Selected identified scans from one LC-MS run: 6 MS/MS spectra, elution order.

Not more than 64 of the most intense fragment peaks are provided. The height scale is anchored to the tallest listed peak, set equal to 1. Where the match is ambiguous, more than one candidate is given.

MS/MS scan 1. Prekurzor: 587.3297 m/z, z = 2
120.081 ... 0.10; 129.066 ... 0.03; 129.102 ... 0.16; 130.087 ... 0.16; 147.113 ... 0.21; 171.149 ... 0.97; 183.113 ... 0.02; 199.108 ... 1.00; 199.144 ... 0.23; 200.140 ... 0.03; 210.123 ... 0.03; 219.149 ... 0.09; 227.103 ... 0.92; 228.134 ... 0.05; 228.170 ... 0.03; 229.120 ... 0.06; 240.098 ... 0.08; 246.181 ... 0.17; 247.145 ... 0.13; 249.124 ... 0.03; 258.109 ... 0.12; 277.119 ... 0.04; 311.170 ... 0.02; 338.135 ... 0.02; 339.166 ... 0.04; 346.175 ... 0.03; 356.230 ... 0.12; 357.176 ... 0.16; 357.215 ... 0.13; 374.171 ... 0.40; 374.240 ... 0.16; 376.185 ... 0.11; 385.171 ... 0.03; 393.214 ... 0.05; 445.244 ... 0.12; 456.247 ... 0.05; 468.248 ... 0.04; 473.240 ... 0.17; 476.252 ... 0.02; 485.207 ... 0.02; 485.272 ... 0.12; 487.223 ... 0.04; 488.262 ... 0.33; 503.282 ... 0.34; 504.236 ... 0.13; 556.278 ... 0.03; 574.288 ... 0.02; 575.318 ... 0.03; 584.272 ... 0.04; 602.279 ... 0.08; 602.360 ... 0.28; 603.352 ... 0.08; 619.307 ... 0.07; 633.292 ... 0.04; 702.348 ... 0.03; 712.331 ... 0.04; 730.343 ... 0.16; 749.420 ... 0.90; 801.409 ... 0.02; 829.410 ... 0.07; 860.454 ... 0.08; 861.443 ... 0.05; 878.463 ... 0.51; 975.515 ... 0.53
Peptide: VVPEFVEQVK (prob. 99%)
Marked peaks:
120.081 ... 0.10 F immonium; 129.066 ... 0.03 unassigned; 129.102 ... 0.16 y1-H2O; 130.087 ... 0.16 y1-NH3; 147.113 ... 0.21 y1; 171.149 ... 0.97 a2; 183.113 ... 0.02 unassigned; 199.108 ... 1.00 internal PE-CO; 199.144 ... 0.23 b2; 200.140 ... 0.03 internal QV-CO; 210.123 ... 0.03 unassigned; 219.149 ... 0.09 internal FV-CO; 227.103 ... 0.92 internal PE; 228.134 ... 0.05 internal QV; 228.170 ... 0.03 y2-H2O; 229.120 ... 0.06 internal VE; 240.098 ... 0.08 internal EQ-H2O; 246.181 ... 0.17 y2; 247.145 ... 0.13 internal FV; 249.124 ... 0.03 internal EF-CO; 258.109 ... 0.12 internal EQ; 277.119 ... 0.04 internal EF; 311.170 ... 0.02 unassigned; 338.135 ... 0.02 unassigned; 339.166 ... 0.04 internal VEQ-H2O; 346.175 ... 0.03 unassigned; 356.230 ... 0.12 y3-H2O; 357.176 ... 0.16 internal VEQ; 357.215 ... 0.13 y3-NH3; 374.171 ... 0.40 internal PEF; 374.240 ... 0.16 y3; 376.185 ... 0.11 internal EFV; 385.171 ... 0.03 unassigned; 393.214 ... 0.05 unassigned; 445.244 ... 0.12 unassigned; 456.247 ... 0.05 internal VEQV; 468.248 ... 0.04 unassigned; 473.240 ... 0.17 internal VPEF; 476.252 ... 0.02 unassigned; 485.207 ... 0.02 unassigned; 485.272 ... 0.12 y4-H2O; 487.223 ... 0.04 unassigned; 488.262 ... 0.33 y8 2+; 503.282 ... 0.34 y4; 504.236 ... 0.13 unassigned; 556.278 ... 0.03 unassigned; 574.288 ... 0.02 unassigned; 575.318 ... 0.03 unassigned; 584.272 ... 0.04 unassigned; 602.279 ... 0.08 internal PEFVE; 602.360 ... 0.28 unassigned; 603.352 ... 0.08 unassigned; 619.307 ... 0.07 unassigned; 633.292 ... 0.04 unassigned; 702.348 ... 0.03 unassigned; 712.331 ... 0.04 unassigned; 730.343 ... 0.16 internal PEFVEQ; 749.420 ... 0.90 y6; 801.409 ... 0.02 unassigned; 829.410 ... 0.07 unassigned; 860.454 ... 0.08 y7-H2O; 861.443 ... 0.05 y7-NH3; 878.463 ... 0.51 y7; 975.515 ... 0.53 y8

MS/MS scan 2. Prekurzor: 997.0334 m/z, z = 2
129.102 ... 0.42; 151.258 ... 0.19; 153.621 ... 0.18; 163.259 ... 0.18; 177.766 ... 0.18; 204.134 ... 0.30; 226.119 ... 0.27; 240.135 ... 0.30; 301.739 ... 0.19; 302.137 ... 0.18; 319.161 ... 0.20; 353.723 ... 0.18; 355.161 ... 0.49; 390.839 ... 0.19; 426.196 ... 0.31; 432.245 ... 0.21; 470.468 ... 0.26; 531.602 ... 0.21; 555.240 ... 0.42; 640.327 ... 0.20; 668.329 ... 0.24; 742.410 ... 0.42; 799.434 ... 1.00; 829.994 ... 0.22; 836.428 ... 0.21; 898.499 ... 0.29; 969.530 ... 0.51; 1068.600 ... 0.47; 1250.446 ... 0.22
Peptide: EKPQEAEIVAVGPGGVIDGK (prob. 90%)
Marked peaks:
129.102 ... 0.42 y1-H2O; 151.258 ... 0.19 unassigned; 153.621 ... 0.18 unassigned; 163.259 ... 0.18 unassigned; 177.766 ... 0.18 unassigned; 204.134 ... 0.30 y2; 226.119 ... 0.27 internal PQ; 240.135 ... 0.30 b2-H2O; 301.739 ... 0.19 unassigned; 302.137 ... 0.18 y3-NH3; 319.161 ... 0.20 y3; 353.723 ... 0.18 unassigned; 355.161 ... 0.49 internal PQE; 390.839 ... 0.19 unassigned; 426.196 ... 0.31 internal PQEA; 432.245 ... 0.21 y4; 470.468 ... 0.26 unassigned; 531.602 ... 0.21 unassigned; 555.240 ... 0.42 internal PQEAE; 640.327 ... 0.20 unassigned; 668.329 ... 0.24 internal PQEAEI; 742.410 ... 0.42 y8; 799.434 ... 1.00 y9; 829.994 ... 0.22 unassigned; 836.428 ... 0.21 unassigned; 898.499 ... 0.29 y10; 969.530 ... 0.51 y11; 1068.600 ... 0.47 y12; 1250.446 ... 0.22 unassigned

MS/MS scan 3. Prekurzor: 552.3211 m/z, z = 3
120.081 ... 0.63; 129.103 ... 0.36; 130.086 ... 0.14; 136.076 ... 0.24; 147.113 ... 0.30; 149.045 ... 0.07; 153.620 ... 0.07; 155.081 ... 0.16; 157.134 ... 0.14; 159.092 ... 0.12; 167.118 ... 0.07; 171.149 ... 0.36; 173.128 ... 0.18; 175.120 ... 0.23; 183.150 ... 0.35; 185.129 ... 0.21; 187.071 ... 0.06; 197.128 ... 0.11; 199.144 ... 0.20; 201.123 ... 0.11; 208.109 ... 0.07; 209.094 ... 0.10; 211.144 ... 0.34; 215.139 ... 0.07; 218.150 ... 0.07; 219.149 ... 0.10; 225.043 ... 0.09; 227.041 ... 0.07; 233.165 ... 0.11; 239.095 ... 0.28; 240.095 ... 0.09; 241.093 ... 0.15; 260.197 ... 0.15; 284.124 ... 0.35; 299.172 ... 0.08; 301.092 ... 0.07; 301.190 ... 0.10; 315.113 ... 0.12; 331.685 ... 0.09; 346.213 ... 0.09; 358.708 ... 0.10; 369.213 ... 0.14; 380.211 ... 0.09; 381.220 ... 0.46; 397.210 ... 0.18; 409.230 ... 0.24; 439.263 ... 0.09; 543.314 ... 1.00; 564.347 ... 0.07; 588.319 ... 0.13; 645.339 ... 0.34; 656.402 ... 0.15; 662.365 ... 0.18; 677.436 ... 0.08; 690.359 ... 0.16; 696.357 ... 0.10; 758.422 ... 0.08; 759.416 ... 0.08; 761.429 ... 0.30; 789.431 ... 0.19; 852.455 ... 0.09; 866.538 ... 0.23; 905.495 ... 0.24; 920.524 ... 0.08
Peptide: RKEEFVPLIPGEIK (prob. 90%)
Marked peaks:
120.081 ... 0.63 F immonium; 129.103 ... 0.36 y1-H2O; 130.086 ... 0.14 y1-NH3; 136.076 ... 0.24 unassigned; 147.113 ... 0.30 y1; 149.045 ... 0.07 unassigned; 153.620 ... 0.07 unassigned; 155.081 ... 0.16 unassigned; 157.134 ... 0.14 unassigned; 159.092 ... 0.12 unassigned; 167.118 ... 0.07 unassigned; 171.149 ... 0.36 unassigned; 173.128 ... 0.18 unassigned; 175.120 ... 0.23 unassigned; 183.150 ... 0.35 unassigned; 185.129 ... 0.21 unassigned; 187.071 ... 0.06 unassigned; 197.128 ... 0.11 unassigned; 199.144 ... 0.20 unassigned; 201.123 ... 0.11 unassigned; 208.109 ... 0.07 unassigned; 209.094 ... 0.10 unassigned; 211.144 ... 0.34 unassigned; 215.139 ... 0.07 unassigned; 218.150 ... 0.07 unassigned; 219.149 ... 0.10 unassigned; 225.043 ... 0.09 unassigned; 227.041 ... 0.07 unassigned; 233.165 ... 0.11 unassigned; 239.095 ... 0.28 unassigned; 240.095 ... 0.09 unassigned; 241.093 ... 0.15 unassigned; 260.197 ... 0.15 y2; 284.124 ... 0.35 internal PGE; 299.172 ... 0.08 unassigned; 301.092 ... 0.07 unassigned; 301.190 ... 0.10 unassigned; 315.113 ... 0.12 unassigned; 331.685 ... 0.09 unassigned; 346.213 ... 0.09 unassigned; 358.708 ... 0.10 unassigned; 369.213 ... 0.14 unassigned; 380.211 ... 0.09 unassigned; 381.220 ... 0.46 unassigned; 397.210 ... 0.18 internal IPGE; 409.230 ... 0.24 unassigned; 439.263 ... 0.09 unassigned; 543.314 ... 1.00 y5; 564.347 ... 0.07 unassigned; 588.319 ... 0.13 unassigned; 645.339 ... 0.34 unassigned; 656.402 ... 0.15 y6; 662.365 ... 0.18 a5; 677.436 ... 0.08 unassigned; 690.359 ... 0.16 b5; 696.357 ... 0.10 unassigned; 758.422 ... 0.08 unassigned; 759.416 ... 0.08 unassigned; 761.429 ... 0.30 a6; 789.431 ... 0.19 b6; 852.455 ... 0.09 unassigned; 866.538 ... 0.23 y8; 905.495 ... 0.24 unassigned; 920.524 ... 0.08 unassigned

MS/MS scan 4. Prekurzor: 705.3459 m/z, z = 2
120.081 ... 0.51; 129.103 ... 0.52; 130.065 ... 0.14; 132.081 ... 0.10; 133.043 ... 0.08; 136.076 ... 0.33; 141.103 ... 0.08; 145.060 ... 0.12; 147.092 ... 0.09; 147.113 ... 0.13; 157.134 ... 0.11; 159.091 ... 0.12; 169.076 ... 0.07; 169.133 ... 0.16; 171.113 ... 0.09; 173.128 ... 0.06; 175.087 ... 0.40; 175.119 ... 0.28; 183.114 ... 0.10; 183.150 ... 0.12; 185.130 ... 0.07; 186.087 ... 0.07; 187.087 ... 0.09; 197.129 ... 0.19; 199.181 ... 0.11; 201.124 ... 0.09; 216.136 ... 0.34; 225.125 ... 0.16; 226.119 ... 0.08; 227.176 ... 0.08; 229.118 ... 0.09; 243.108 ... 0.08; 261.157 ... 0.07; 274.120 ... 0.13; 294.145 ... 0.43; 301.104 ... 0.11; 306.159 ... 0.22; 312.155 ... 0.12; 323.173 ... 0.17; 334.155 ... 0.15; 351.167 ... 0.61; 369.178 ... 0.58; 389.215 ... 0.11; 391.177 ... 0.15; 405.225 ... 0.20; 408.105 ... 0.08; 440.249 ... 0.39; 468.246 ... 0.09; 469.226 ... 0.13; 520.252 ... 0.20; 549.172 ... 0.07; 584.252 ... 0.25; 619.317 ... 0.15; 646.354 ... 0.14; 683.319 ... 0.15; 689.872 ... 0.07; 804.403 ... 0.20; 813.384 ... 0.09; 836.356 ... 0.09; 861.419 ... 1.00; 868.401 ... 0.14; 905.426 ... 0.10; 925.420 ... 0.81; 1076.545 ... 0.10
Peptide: QISGVGGQVDYMR (prob. 99%)
Marked peaks:
120.081 ... 0.51 unassigned; 129.103 ... 0.52 unassigned; 130.065 ... 0.14 unassigned; 132.081 ... 0.10 unassigned; 133.043 ... 0.08 unassigned; 136.076 ... 0.33 Y immonium; 141.103 ... 0.08 unassigned; 145.060 ... 0.12 unassigned; 147.092 ... 0.09 unassigned; 147.113 ... 0.13 unassigned; 157.134 ... 0.11 unassigned; 159.091 ... 0.12 unassigned; 169.076 ... 0.07 unassigned; 169.133 ... 0.16 unassigned; 171.113 ... 0.09 unassigned; 173.128 ... 0.06 unassigned; 175.087 ... 0.40 unassigned; 175.119 ... 0.28 y1; 183.114 ... 0.10 unassigned; 183.150 ... 0.12 unassigned; 185.130 ... 0.07 unassigned; 186.087 ... 0.07 unassigned; 187.087 ... 0.09 unassigned; 197.129 ... 0.19 unassigned; 199.181 ... 0.11 unassigned; 201.124 ... 0.09 unassigned; 216.136 ... 0.34 unassigned; 225.125 ... 0.16 b2-NH3; 226.119 ... 0.08 unassigned; 227.176 ... 0.08 unassigned; 229.118 ... 0.09 unassigned; 243.108 ... 0.08 internal GGQ; 261.157 ... 0.07 unassigned; 274.120 ... 0.13 unassigned; 294.145 ... 0.43 unassigned; 301.104 ... 0.11 unassigned; 306.159 ... 0.22 y2; 312.155 ... 0.12 b3-NH3; 323.173 ... 0.17 unassigned; 334.155 ... 0.15 unassigned; 351.167 ... 0.61 unassigned; 369.178 ... 0.58 b4-NH3; 389.215 ... 0.11 unassigned; 391.177 ... 0.15 unassigned; 405.225 ... 0.20 unassigned; 408.105 ... 0.08 unassigned; 440.249 ... 0.39 unassigned; 468.246 ... 0.09 b5-NH3; 469.226 ... 0.13 y3; 520.252 ... 0.20 unassigned; 549.172 ... 0.07 unassigned; 584.252 ... 0.25 y4; 619.317 ... 0.15 unassigned; 646.354 ... 0.14 unassigned; 683.319 ... 0.15 y5; 689.872 ... 0.07 unassigned; 804.403 ... 0.20 unassigned; 813.384 ... 0.09 unassigned; 836.356 ... 0.09 unassigned; 861.419 ... 1.00 unassigned; 868.401 ... 0.14 y7; 905.426 ... 0.10 unassigned; 925.420 ... 0.81 y8; 1076.545 ... 0.10 unassigned

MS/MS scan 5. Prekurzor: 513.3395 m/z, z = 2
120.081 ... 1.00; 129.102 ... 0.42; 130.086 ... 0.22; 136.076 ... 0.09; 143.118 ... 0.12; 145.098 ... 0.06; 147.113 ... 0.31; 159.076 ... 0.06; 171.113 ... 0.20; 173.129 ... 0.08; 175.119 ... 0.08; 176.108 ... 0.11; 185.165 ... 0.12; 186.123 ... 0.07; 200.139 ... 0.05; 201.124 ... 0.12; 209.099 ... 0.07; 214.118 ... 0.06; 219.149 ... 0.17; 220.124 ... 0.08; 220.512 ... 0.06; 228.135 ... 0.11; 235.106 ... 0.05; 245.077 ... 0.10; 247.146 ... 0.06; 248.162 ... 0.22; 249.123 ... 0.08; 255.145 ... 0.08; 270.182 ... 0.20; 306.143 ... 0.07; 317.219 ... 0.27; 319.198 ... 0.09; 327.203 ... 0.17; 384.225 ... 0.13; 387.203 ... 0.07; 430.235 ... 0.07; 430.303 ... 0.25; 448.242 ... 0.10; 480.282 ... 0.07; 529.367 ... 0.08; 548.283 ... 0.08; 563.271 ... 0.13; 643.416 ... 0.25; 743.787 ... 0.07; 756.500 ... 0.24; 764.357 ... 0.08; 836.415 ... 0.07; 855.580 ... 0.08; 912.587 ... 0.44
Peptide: IGVINVLGLK (prob. 99%)
Marked peaks:
120.081 ... 1.00 unassigned; 129.102 ... 0.42 y1-H2O; 130.086 ... 0.22 y1-NH3; 136.076 ... 0.09 unassigned; 143.118 ... 0.12 a2; 145.098 ... 0.06 unassigned; 147.113 ... 0.31 y1; 159.076 ... 0.06 unassigned; 171.113 ... 0.20 b2; 173.129 ... 0.08 unassigned; 175.119 ... 0.08 unassigned; 176.108 ... 0.11 unassigned; 185.165 ... 0.12 unassigned; 186.123 ... 0.07 unassigned; 200.139 ... 0.05 unassigned; 201.124 ... 0.12 unassigned; 209.099 ... 0.07 unassigned; 214.118 ... 0.06 unassigned; 219.149 ... 0.17 unassigned; 220.124 ... 0.08 unassigned; 220.512 ... 0.06 unassigned; 228.135 ... 0.11 unassigned; 235.106 ... 0.05 unassigned; 245.077 ... 0.10 unassigned; 247.146 ... 0.06 unassigned; 248.162 ... 0.22 unassigned; 249.123 ... 0.08 unassigned; 255.145 ... 0.08 unassigned; 270.182 ... 0.20 b3; 306.143 ... 0.07 unassigned; 317.219 ... 0.27 y3; 319.198 ... 0.09 unassigned; 327.203 ... 0.17 internal VIN; 384.225 ... 0.13 internal GVIN; 387.203 ... 0.07 unassigned; 430.235 ... 0.07 unassigned; 430.303 ... 0.25 y4; 448.242 ... 0.10 unassigned; 480.282 ... 0.07 b5-NH3; 529.367 ... 0.08 y5; 548.283 ... 0.08 unassigned; 563.271 ... 0.13 unassigned; 643.416 ... 0.25 y6; 743.787 ... 0.07 unassigned; 756.500 ... 0.24 y7; 764.357 ... 0.08 unassigned; 836.415 ... 0.07 unassigned; 855.580 ... 0.08 unassigned; 912.587 ... 0.44 y9

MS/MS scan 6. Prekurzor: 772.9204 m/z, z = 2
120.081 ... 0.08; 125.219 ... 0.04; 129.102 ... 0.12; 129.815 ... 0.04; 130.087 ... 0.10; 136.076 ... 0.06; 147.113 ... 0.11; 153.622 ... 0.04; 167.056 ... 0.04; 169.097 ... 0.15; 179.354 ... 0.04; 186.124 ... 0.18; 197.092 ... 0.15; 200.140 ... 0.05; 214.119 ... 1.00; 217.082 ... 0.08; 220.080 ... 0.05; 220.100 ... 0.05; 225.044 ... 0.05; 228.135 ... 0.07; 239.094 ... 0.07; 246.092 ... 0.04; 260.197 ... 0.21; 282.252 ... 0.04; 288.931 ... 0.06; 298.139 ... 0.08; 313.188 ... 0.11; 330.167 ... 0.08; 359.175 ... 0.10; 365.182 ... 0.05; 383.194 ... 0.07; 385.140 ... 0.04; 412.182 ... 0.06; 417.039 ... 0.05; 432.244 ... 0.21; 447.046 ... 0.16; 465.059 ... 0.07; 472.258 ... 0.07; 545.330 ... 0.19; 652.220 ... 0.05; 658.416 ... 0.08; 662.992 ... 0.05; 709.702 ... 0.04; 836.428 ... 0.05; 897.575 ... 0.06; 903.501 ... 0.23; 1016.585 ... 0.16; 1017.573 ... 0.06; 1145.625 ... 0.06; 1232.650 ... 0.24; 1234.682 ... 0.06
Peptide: VNVSEIMNIIGDIK (prob. 99%)
Marked peaks:
120.081 ... 0.08 unassigned; 125.219 ... 0.04 unassigned; 129.102 ... 0.12 y1-H2O; 129.815 ... 0.04 unassigned; 130.087 ... 0.10 y1-NH3; 136.076 ... 0.06 unassigned; 147.113 ... 0.11 y1; 153.622 ... 0.04 unassigned; 167.056 ... 0.04 unassigned; 169.097 ... 0.15 unassigned; 179.354 ... 0.04 unassigned; 186.124 ... 0.18 a2; 197.092 ... 0.15 b2-NH3; 200.140 ... 0.05 internal NI-CO; 214.119 ... 1.00 b2; 217.082 ... 0.08 internal SE; 220.080 ... 0.05 unassigned; 220.100 ... 0.05 unassigned; 225.044 ... 0.05 unassigned; 228.135 ... 0.07 internal NI; 239.094 ... 0.07 unassigned; 246.092 ... 0.04 internal MN; 260.197 ... 0.21 y2; 282.252 ... 0.04 unassigned; 288.931 ... 0.06 unassigned; 298.139 ... 0.08 unassigned; 313.188 ... 0.11 b3; 330.167 ... 0.08 internal SEI; 359.175 ... 0.10 internal IMN; 365.182 ... 0.05 unassigned; 383.194 ... 0.07 b4-NH3; 385.140 ... 0.04 unassigned; 412.182 ... 0.06 unassigned; 417.039 ... 0.05 unassigned; 432.244 ... 0.21 y4; 447.046 ... 0.16 unassigned; 465.059 ... 0.07 unassigned; 472.258 ... 0.07 internal IMNI; 545.330 ... 0.19 y5; 652.220 ... 0.05 unassigned; 658.416 ... 0.08 y6; 662.992 ... 0.05 unassigned; 709.702 ... 0.04 unassigned; 836.428 ... 0.05 unassigned; 897.575 ... 0.06 unassigned; 903.501 ... 0.23 y8; 1016.585 ... 0.16 y9; 1017.573 ... 0.06 unassigned; 1145.625 ... 0.06 y10; 1232.650 ... 0.24 y11; 1234.682 ... 0.06 unassigned

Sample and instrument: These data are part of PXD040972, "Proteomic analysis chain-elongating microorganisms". The sample: organism: Clostridium kluyveri-dominated enrichment culture; material: cell pellet; medium: mineral medium. Proteins were cut into peptides with trypsin. Fragment spectra were generated by HCD and measured on Q Exactive.